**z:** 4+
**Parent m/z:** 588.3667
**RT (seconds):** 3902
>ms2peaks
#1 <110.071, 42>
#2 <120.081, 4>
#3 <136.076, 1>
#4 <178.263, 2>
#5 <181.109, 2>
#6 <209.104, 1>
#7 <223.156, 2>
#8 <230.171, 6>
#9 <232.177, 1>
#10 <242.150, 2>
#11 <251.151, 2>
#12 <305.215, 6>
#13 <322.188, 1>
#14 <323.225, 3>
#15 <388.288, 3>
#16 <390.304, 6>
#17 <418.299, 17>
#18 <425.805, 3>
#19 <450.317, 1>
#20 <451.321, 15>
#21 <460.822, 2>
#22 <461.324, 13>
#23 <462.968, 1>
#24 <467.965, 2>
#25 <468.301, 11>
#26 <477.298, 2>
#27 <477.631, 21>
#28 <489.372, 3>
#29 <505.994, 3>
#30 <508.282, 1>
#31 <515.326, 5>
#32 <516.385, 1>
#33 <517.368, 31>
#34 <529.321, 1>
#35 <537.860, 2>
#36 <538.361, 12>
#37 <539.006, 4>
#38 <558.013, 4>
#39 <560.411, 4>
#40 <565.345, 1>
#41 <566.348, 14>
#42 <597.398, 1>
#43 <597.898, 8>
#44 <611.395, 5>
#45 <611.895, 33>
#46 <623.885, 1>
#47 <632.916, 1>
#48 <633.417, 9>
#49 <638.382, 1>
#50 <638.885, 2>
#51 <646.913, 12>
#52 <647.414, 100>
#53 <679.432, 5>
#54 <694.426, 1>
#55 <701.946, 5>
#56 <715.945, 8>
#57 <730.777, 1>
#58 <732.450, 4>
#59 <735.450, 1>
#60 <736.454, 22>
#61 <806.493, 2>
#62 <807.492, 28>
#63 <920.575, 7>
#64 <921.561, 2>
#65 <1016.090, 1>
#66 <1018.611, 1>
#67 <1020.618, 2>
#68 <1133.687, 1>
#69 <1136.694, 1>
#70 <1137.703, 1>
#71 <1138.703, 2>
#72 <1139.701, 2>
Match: (tmtpro)-IK(tmtpro)APGFAHLAGLDK(tmtpro)
Confidence: very strong
Modified residues: a TMTpro tag on the N-terminus, a TMTpro tag on K2 and a TMTpro tag on K14
Calculated monoisotopic mass: 2349.4354 Da
Error: +1.0 ppm
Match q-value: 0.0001
Protein: NADH dehydrogenase [ubiquinone] iron-sulfur protein 2, mitochondrial (Ndufs2, Q91WD5)
Organism: Mus musculus
Measured neutral mass: 2349.438 Da
Order not fixed by the main ion series: P4-G5
Explained peaks: 451.321 y1 | 566.348 y2 | 679.432 y3 | 736.454 y4 | 807.492 y5 | 920.575 y6 | 529.321 y7²⁺ | 418.299 b1 | 425.805 b2²⁺ | 461.324 b3²⁺ | 538.361 b5²⁺ | 611.895 b6²⁺ | 647.414 b7²⁺ | 715.945 b8²⁺ | 477.631 b8³⁺ | 515.326 b9³⁺ | 539.006 b10³⁺ | 558.013 b11³⁺ | 390.304 a1 | 181.109 AH-CO internal | 209.104 AH internal | 223.156 HL-CO internal | 242.150 LAG internal | 251.151 HL internal | 322.188 AHL internal | 110.071 imm. H | 120.081 imm. F | 305.215 intact tag

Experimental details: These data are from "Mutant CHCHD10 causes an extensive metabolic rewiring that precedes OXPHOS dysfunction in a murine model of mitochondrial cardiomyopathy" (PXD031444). The specimen is from Mus musculus. The peptides result from digestion with trypsin. Spectra were acquired by HCD fragmentation; the instrument was Orbitrap Fusion Lumos.